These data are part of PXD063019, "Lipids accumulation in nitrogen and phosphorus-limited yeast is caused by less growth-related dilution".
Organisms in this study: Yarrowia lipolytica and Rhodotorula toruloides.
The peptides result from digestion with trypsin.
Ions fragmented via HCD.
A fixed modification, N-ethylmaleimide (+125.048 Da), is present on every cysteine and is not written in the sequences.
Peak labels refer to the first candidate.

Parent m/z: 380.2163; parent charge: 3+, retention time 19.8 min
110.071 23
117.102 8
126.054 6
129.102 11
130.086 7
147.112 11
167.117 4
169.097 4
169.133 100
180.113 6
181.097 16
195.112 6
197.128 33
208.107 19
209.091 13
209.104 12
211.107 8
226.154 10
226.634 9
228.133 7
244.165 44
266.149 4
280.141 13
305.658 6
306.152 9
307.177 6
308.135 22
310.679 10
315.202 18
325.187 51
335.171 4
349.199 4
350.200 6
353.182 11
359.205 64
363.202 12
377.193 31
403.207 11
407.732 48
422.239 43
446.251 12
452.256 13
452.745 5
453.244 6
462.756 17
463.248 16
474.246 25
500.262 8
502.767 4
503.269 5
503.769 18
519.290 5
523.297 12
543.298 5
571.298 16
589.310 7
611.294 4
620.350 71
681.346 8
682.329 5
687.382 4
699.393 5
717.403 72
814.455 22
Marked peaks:
  169.13 a_2
  717.40 y_7
  620.35 y_6
  359.21 y_7(2+)
  325.19 b_3
  407.73 y_8(2+)
  244.17 y_2
  422.24 b_4
  197.13 b_2
  377.19 internal PAHA
  474.25 internal PPAHA
  110.07 immonium H
  814.46 y_8
  315.20 y_3
  463.25 y_9-NH3(2+)
  571.30 internal PPPAHA
  280.14 internal AHA
  452.26 y_4
  209.10 internal AH
  523.30 y_5
  363.20 internal PPPA
  403.21 internal PPAH
  129.10 y_1-H2O
  147.11 y_1
  226.15 y_2-H2O
  310.68 y_6(2+)
  226.63 y_4(2+)
  500.26 internal PPPAH
  228.13 internal VQ
  130.09 y_1-NH3
  307.18 b_3-H2O
  195.11 internal PP
  519.29 b_5
  687.38 b_7
  169.10 internal PA
  266.15 internal PPA
  167.12 internal PP-CO
Candidate: PVQPPPAHAPK (confidence 0.99)
PTMs: none
Precursor error: -2.1 ppm
Share of listed intensity explained: 78%
Bonds covered: 9 of 10
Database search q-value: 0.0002
Precursor neutral mass: 1137.627 Da
Order taken from the database: P1-V2